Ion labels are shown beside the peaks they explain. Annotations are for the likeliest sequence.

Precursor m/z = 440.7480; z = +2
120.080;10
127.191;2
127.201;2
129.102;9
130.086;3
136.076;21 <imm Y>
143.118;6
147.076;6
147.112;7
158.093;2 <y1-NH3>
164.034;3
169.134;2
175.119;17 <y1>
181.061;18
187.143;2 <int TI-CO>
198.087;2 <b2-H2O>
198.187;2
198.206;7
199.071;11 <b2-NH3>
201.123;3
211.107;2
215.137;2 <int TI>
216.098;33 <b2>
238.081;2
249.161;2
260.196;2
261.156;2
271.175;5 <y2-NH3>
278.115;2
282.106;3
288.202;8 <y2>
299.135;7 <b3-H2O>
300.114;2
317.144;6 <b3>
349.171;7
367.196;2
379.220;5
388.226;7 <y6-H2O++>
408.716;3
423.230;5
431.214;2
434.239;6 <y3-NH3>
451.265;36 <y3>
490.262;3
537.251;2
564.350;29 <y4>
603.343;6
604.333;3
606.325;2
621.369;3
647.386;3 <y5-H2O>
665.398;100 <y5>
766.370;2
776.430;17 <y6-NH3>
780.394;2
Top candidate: SQTIYLR - almost certain
Modified residues: none
Matched intensity: 69%
Bond coverage: 5 of 6
Residues whose order the peaks leave open: S1-Q2

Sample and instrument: For digestion, trypsin was used. Fragmentation = HCD.